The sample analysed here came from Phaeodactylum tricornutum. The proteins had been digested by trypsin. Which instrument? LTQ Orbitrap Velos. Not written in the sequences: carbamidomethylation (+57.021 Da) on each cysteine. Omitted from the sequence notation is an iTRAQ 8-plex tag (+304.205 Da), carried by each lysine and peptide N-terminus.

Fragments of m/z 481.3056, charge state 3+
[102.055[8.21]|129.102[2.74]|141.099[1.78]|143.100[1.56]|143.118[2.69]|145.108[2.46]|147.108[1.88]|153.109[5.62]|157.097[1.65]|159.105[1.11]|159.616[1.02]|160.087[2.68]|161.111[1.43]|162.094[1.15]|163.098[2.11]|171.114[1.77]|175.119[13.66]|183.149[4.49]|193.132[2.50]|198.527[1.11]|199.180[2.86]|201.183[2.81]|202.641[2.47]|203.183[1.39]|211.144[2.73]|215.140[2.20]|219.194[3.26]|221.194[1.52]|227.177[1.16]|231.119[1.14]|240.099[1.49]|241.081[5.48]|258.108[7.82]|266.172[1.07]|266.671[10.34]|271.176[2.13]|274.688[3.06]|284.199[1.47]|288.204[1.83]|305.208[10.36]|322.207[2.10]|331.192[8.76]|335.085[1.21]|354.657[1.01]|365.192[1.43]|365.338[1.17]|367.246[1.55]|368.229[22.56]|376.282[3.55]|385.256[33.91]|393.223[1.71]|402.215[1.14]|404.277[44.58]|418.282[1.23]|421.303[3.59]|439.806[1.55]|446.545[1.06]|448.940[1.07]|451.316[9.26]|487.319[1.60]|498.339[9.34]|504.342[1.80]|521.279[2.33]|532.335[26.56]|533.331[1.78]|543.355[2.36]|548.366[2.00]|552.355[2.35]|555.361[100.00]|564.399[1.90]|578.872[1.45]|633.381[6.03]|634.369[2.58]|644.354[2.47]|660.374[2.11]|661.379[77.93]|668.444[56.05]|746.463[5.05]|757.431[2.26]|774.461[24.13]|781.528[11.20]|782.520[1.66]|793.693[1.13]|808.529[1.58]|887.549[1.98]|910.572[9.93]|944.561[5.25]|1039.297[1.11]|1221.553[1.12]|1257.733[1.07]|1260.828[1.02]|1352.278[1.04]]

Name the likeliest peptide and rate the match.
1) VQELLGIPIR (firm, 99%)

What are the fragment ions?
y5 (555.361); b3 (661.379); y6 (668.444); b1 (404.277); y3 (385.256); b2 (532.335); b4 (774.461); y3-NH3 (368.229); y1 (175.119); y7 (781.528); y8 (910.572); y4 (498.339); imm E (102.055); internal QE (258.108); a3 (633.381); b6 (944.561); internal IP-CO (183.149); a1 (376.282); internal LL-CO (199.180); internal IP (211.144); internal LG-CO (143.118); y3^2 (193.132); b3-NH3 (644.354); b4-NH3 (757.431); y2-NH3 (271.176); b5 (887.549); y2 (288.204); a2 (504.342); internal LG (171.114); y3-H2O (367.246); internal QE-H2O (240.099); internal LLG (284.199); internal LL (227.177)

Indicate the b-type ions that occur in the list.
b1, b2, b3, b4, b5 and b6.

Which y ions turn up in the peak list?
y1, y2, y3, y4, y5, y6, y7 and y8.